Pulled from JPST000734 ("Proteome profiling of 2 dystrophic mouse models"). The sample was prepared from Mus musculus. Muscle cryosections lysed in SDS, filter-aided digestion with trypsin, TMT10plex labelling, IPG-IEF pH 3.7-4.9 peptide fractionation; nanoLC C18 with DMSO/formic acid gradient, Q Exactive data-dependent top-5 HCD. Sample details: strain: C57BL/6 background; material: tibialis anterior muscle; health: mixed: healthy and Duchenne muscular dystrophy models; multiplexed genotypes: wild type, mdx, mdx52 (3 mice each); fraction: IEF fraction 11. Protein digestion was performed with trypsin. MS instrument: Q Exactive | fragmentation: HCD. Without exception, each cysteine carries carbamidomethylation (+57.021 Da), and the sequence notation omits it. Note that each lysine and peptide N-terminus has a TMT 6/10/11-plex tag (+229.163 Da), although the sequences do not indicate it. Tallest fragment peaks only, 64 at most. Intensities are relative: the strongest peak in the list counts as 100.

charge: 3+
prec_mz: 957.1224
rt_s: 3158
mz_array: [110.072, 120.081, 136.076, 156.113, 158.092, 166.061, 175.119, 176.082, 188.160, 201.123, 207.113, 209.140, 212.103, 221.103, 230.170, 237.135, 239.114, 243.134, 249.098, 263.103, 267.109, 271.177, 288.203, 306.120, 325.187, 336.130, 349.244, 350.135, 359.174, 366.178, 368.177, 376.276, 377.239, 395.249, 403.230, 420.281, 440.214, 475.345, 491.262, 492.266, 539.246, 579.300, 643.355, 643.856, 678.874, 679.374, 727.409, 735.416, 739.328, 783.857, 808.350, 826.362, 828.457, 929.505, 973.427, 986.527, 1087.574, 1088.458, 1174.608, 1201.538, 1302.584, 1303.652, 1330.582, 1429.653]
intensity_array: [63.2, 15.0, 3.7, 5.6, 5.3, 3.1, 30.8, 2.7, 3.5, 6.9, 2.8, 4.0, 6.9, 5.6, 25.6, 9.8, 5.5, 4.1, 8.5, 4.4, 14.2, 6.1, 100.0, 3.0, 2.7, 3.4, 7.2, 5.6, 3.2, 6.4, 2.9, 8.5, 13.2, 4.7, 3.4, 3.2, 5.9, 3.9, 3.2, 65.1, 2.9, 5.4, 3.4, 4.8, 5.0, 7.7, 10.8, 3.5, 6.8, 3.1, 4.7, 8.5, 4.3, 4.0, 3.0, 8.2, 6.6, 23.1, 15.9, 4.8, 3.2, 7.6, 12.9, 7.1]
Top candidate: FDSCSFDLEVHESTGTTPNIDIR [99%]
Theoretical neutral mass: 2868.3439 Da | Mass error: +0.5 ppm | Share of listed intensity explained: 85% | Neutral mass: 2868.345 Da
Fragment ions: 110.072 Imm-H, 120.081 Imm-F, 158.092 y1-17, 175.119 y1, 209.140 VH-28 internal, 212.103 PN internal, 230.170 intact tag, 237.135 VH internal, 239.114 HE-28 internal, 243.134 LE internal, 249.098 HE-18 internal, 263.103 FD internal, 267.109 HE internal, 271.177 y2-17, 288.203 y2, 325.187 PNI internal, 349.244 a1, 350.135 SFD internal, 366.178 EVH internal, 377.239 b1, 403.230 y3, 440.214 PNID internal, 492.266 b2, 579.300 b3, 727.409 y6, 739.328 b4, 783.857 b11^2, 808.350 b5-18, 826.362 b5, 828.457 y7, 929.505 y8, 973.427 b6, 986.527 y9, 1087.574 y10, 1088.458 b7, 1174.608 y11, 1201.538 b8, 1302.584 a9, 1303.652 y12, 1330.582 b9, 1429.653 b10